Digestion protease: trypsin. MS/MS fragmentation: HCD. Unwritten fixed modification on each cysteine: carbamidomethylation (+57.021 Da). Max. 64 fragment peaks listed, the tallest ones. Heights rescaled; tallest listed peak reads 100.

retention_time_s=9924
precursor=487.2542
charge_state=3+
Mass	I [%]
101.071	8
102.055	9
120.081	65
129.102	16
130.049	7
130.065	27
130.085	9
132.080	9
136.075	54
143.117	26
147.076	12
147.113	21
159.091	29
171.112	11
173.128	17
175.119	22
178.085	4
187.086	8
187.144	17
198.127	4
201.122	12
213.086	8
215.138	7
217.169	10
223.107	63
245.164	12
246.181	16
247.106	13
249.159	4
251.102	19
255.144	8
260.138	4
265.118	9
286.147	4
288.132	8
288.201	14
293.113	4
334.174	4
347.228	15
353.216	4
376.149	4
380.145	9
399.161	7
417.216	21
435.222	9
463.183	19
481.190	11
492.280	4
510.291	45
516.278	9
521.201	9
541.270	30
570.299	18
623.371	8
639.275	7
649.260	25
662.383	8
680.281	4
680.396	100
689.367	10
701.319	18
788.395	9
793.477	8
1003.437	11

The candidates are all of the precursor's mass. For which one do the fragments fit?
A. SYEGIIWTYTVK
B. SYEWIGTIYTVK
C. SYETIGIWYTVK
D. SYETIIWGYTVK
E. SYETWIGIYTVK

Answer: E
Ion matches (b and y): 6 for A, 7 for B, 7 for C, 7 for D and 10 for E.

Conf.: secure, 99%
Assigned peaks:
102.055 imm E
129.102 y1-H2O
130.085 y1-NH3
136.075 imm Y
143.117 int IG-CO
147.113 y1
159.091 imm W
171.112 int IG
173.128 int TV-CO
201.122 int TV
223.107 a2
246.181 y2
247.106 int YT-H2O
251.102 b2
260.138 int TW-CO
265.118 int YT
288.132 int TW
293.113 int YE
334.174 int GIY
347.228 y3
380.145 b3
435.222 int GIYT
463.183 b4-H2O
481.190 b4
492.280 y4-H2O
510.291 y4
623.371 y5
649.260 b5-H2O
662.383 y6-H2O
680.396 y6
793.477 y7